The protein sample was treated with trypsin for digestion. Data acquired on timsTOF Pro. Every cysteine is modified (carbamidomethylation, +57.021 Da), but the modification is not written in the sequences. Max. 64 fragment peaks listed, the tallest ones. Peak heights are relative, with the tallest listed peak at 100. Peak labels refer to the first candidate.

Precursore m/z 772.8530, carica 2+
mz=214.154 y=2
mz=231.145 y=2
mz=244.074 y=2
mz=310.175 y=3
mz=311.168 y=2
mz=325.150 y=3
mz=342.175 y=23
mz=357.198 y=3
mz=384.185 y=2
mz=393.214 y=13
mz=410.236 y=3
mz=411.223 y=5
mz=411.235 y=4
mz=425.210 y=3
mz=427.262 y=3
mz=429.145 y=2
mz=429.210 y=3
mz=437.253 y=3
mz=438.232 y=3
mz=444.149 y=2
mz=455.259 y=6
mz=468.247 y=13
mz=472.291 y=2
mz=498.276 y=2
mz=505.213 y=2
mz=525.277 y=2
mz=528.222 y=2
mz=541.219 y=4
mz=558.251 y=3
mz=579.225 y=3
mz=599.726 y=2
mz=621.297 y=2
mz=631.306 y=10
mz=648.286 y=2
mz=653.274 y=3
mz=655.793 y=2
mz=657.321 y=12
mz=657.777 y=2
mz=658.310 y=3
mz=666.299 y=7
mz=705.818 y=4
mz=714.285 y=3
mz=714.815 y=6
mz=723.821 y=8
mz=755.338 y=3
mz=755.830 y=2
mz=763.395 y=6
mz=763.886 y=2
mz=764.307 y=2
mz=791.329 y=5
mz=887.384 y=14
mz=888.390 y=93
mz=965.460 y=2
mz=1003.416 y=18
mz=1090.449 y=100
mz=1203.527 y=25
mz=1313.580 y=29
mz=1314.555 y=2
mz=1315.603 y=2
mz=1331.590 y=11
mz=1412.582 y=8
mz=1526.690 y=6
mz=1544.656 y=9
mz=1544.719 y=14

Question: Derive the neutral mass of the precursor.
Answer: M = (m/z − 1.00728) × 2 = 1543.691 Da.

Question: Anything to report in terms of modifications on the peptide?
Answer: None.

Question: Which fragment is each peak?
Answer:
310.18  y(2)
411.22  y(3)
468.25  y(4)
631.31  y(5)
791.33  y(6)
888.39  y(7)
1003.42  y(8)
1090.45  y(9)
1203.53  y(10)
1331.59  y(11)
666.30  y(11)++
342.18  b(3)
455.26  b(4)
657.32  b(6)
393.21  y(3)-H2O
1313.58  y(11)-H2O
1314.56  y(11)-NH3
325.15  b(3)-NH3
437.25  b(4)-H2O
438.23  b(4)-NH3
427.26  a(4)
579.23  int(PCYGT)

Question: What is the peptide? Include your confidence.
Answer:
  VNQISDPCYGTYK [99%]

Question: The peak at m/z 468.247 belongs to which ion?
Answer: m/z 468.247 is y(4): the last 4 residues (GTYK), charge 1+.